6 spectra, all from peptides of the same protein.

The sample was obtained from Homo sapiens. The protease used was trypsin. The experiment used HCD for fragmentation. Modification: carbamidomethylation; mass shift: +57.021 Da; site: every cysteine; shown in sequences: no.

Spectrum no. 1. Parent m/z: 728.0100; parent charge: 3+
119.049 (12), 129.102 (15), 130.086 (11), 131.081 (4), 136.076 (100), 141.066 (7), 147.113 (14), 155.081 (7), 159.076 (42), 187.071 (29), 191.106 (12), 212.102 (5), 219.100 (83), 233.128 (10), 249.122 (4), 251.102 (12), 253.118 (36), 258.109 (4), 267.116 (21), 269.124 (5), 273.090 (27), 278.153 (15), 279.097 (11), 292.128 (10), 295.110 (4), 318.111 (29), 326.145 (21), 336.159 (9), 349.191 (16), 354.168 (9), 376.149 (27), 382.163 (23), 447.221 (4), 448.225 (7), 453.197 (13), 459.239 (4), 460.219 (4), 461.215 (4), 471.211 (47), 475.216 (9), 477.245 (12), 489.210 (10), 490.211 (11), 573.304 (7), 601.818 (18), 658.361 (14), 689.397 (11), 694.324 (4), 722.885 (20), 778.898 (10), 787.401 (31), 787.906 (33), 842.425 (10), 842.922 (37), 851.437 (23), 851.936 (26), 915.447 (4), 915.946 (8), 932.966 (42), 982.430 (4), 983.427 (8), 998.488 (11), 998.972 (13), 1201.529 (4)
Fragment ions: [(147.113, "y1 +K"), (278.153, "y2 +M"), (349.191, "y3 +A"), (477.245, "y4 +Q"), (689.397, "y6 +LV"), (573.304, "y10++"), (601.818, "y11++ +G"), (658.361, "y12++ +L"), (722.885, "y13++ +E"), (787.401, "y14++ +E"), (851.437, "y15++ +Q"), (932.966, "y16++ +Y"), (998.488, "y17++ +M"), (187.071, "b2 +DA"), (318.111, "b3 +M"), (129.102, "y1-H2O"), (130.086, "y1-NH3"), (459.239, "y4-H2O"), (460.219, "y4-NH3"), (778.898, "y14-NH3++"), (842.425, "y15-H2O++"), (842.922, "y15-NH3++"), (159.076, "a2"), (258.109, "internal QE"), (267.116, "internal MY-CO"), (292.128, "internal YQ"), (295.110, "internal MY"), (136.076, "immonium Y"), (787.906, "y14++ 13C"), (851.936, "y15++ 13C")]
Best match: DAMYQEELGGQRDLVQAMK
Match probability: 99%

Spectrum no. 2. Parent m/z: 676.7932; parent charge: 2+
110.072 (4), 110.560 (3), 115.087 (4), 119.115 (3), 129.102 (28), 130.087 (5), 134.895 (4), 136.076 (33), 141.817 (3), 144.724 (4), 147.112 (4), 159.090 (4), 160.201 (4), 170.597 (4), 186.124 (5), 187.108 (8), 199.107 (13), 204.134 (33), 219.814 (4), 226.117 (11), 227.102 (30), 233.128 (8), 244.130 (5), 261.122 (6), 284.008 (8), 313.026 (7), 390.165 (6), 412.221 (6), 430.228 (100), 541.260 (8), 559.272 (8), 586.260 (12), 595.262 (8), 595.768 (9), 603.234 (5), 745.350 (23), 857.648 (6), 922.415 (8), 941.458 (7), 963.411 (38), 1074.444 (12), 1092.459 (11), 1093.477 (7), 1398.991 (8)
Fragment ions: [(147.112, "y1 +K"), (204.134, "y2 +G"), (430.228, "y4 +PE"), (559.272, "y5 +E"), (745.350, "y6 +W"), (963.411, "y8 +SM"), (1092.459, "y9 +Q(+0.98)"), (595.262, "y10++ +P"), (261.122, "b2 +YP"), (390.165, "b3 +Q(+0.98)"), (129.102, "y1-H2O"), (130.087, "y1-NH3"), (186.124, "y2-H2O"), (187.108, "y2-NH3"), (412.221, "y4-H2O"), (541.260, "y5-H2O"), (1074.444, "y9-H2O"), (586.260, "y10-H2O++"), (233.128, "a2"), (199.107, "internal PQ(+0.98)-CO"), (227.102, "internal PQ(+0.98)"), (136.076, "immonium Y"), (159.090, "immonium W"), (595.768, "y10++ 13C")]
Best match: YPQ(+0.98)SMWEPEGK
Match probability: 99%

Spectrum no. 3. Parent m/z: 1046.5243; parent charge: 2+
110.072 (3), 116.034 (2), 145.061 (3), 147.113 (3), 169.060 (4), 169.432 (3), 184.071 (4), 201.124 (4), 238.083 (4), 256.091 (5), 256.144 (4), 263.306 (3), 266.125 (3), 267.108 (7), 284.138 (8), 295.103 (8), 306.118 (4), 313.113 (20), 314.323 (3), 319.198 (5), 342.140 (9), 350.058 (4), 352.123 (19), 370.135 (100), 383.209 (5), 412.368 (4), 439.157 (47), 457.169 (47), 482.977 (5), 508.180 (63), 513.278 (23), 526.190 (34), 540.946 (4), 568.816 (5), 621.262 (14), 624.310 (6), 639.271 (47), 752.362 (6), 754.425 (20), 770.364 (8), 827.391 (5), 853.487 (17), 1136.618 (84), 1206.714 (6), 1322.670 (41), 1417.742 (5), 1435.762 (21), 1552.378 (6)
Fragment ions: [(147.113, "y1 +K"), (319.198, "y3 +AT"), (513.278, "y5 +GH"), (754.425, "y7 +LQ"), (853.487, "y8 +V"), (1136.618, "y10 +PW"), (568.816, "y10++"), (1322.670, "y12 +GE"), (1435.762, "y13 +L"), (169.060, "b2 +(-17.03)-QG"), (256.091, "b3 +S"), (313.113, "b4 +G"), (370.135, "b5 +G"), (457.169, "b6 +S"), (770.364, "b9 +SIL"), (827.391, "b10 +G"), (624.310, "y6-NH3"), (1417.742, "y13-H2O"), (238.083, "b3-H2O"), (295.103, "b4-H2O"), (352.123, "b5-H2O"), (439.157, "b6-H2O"), (526.190, "b7-H2O"), (639.271, "b8-H2O"), (752.362, "b9-H2O"), (342.140, "a5"), (145.061, "internal GS"), (201.124, "internal SI"), (256.144, "internal PW-CO"), (266.125, "internal GHA"), (284.138, "internal PW"), (383.209, "internal PWV"), (110.072, "immonium H")]
Best match: (-17.03)-QGSGGSSILGEPWVLQGHATK
Match probability: 99%

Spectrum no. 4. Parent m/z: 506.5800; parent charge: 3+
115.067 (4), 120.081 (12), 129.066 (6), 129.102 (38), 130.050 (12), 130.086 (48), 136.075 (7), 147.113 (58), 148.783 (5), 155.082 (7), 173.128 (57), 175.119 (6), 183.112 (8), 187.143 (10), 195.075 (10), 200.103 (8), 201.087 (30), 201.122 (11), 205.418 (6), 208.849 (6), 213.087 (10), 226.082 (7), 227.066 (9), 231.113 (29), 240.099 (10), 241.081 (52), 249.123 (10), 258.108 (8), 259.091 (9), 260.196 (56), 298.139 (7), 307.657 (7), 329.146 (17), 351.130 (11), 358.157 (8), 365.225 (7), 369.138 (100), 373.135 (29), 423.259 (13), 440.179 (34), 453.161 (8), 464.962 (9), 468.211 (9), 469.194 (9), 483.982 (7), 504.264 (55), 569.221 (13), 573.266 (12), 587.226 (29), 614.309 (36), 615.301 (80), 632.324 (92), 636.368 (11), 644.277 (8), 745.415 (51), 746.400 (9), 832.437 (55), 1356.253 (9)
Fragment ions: [(147.113, "y1 +K"), (260.196, "y2 +I"), (504.264, "y4 +DE"), (632.324, "y5 +Q"), (745.415, "y6 +L"), (832.437, "y7 +S"), (259.091, "b2 +EE"), (587.226, "b5 +QAE"), (129.102, "y1-H2O"), (130.086, "y1-NH3"), (614.309, "y5-H2O"), (615.301, "y5-NH3"), (307.657, "y5-H2O++"), (241.081, "b2-H2O"), (369.138, "b3-H2O"), (440.179, "b4-H2O"), (569.221, "b5-H2O"), (173.128, "internal SL-CO"), (183.112, "internal SL-H2O"), (200.103, "internal QA"), (201.087, "internal AE"), (201.122, "internal SL"), (240.099, "internal EQ-H2O"), (258.108, "internal EQ"), (329.146, "internal EQA"), (358.157, "internal DEI"), (373.135, "internal QDE")]
Best match: EEQAEVSLQDEIK
Match probability: 99%

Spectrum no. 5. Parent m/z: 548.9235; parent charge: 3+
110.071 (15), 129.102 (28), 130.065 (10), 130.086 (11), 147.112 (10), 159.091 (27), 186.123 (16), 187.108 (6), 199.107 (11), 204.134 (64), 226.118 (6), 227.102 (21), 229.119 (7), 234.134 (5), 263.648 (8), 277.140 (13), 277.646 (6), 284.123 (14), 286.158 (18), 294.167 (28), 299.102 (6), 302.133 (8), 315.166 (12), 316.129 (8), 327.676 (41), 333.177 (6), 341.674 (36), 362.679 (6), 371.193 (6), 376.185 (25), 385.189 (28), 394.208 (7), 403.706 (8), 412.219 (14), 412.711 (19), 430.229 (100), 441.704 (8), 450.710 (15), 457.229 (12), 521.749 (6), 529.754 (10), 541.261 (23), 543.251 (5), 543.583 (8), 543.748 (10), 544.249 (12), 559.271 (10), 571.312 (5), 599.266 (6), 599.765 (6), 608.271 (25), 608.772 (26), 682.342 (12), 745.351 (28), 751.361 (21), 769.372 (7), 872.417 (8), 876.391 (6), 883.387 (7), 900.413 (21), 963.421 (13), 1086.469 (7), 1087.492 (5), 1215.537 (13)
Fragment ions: [(147.112, "y1 +K"), (204.134, "y2 +G"), (333.177, "y3 +E"), (430.229, "y4 +P"), (559.271, "y5 +E"), (745.351, "y6 +W"), (876.391, "y7 +M"), (963.421, "y8 +S"), (294.167, "b2 +HR"), (457.229, "b3 +Y"), (229.119, "b3++"), (277.646, "b4++ +P"), (682.342, "b5 +Q"), (341.674, "b5++"), (769.372, "b6 +S"), (385.189, "b6++"), (900.413, "b7 +M"), (450.710, "b7++"), (543.748, "b8++ +W"), (1215.537, "b9 +E"), (608.271, "b9++"), (129.102, "y1-H2O"), (130.086, "y1-NH3"), (186.123, "y2-H2O"), (187.108, "y2-NH3"), (315.166, "y3-H2O"), (412.219, "y4-H2O"), (541.261, "y5-H2O"), (277.140, "b2-NH3"), (751.361, "b6-H2O"), (376.185, "b6-H2O++"), (883.387, "b7-NH3"), (441.704, "b7-H2O++"), (599.266, "b9-H2O++"), (872.417, "a7"), (543.251, "precursor-NH3+++"), (199.107, "internal EP-CO"), (226.118, "internal PQ"), (227.102, "internal EP"), (284.123, "internal PEG"), (316.129, "internal WE"), (110.071, "immonium H"), (159.091, "immonium W"), (543.583, "precursor-NH3+++ 13C"), (544.249, "b8++ 13C"), (599.765, "b9-H2O++ 13C"), (608.772, "b9++ 13C")]
Best match: HRYPQSMWEPEGK
Match probability: 99%

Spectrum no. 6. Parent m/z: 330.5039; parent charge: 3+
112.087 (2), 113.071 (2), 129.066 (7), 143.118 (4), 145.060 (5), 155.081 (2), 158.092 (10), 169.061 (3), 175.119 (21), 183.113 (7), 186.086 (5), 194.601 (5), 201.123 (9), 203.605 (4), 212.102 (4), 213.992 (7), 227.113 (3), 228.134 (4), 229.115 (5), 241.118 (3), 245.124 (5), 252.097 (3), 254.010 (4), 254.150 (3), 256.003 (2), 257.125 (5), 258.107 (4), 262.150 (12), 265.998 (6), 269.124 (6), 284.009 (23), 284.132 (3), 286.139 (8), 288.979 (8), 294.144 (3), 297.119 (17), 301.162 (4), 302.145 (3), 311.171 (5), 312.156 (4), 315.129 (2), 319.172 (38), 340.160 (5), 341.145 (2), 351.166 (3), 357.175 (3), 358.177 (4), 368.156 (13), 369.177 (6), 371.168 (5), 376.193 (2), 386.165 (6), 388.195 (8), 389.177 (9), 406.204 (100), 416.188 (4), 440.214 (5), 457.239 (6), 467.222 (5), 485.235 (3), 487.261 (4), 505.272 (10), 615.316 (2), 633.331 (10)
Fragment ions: [(175.119, "y1 +R"), (262.150, "y2 +S"), (319.172, "y3 +G"), (406.204, "y4 +S"), (203.605, "y4++"), (505.272, "y5 +V"), (633.331, "y7 +GA"), (129.066, "b2 +GA"), (228.134, "b3 +V"), (357.175, "b4 +E"), (485.235, "b6 +GA"), (158.092, "y1-NH3"), (245.124, "y2-NH3"), (301.162, "y3-H2O"), (302.145, "y3-NH3"), (388.195, "y4-H2O"), (389.177, "y4-NH3"), (194.601, "y4-H2O++"), (487.261, "y5-H2O"), (615.316, "y7-H2O"), (467.222, "b6-H2O"), (457.239, "a6"), (145.060, "internal SG"), (258.107, "internal EGA"), (286.139, "internal VEG"), (112.087, "immonium R-NH3")]
Best match: GAVEGAVSGSR
Match probability: 99%

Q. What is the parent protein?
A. RUN and FYVE domain-containing protein 4 (RUFY4, Q6ZNE9).

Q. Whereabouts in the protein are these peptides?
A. HRYPQSMWEPEGK (259-271), YPQSMWEPEGK (261-271), GAVEGAVSGSR (352-362), QGSGGSSILGEPWVLQGHATK (363-383), EEQAEVSLQDEIK (404-416), DAMYQEELGGQRDLVQAMK (475-493).

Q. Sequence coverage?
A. Of the 571 residues in the protein, the peptides cover 77, or 13%.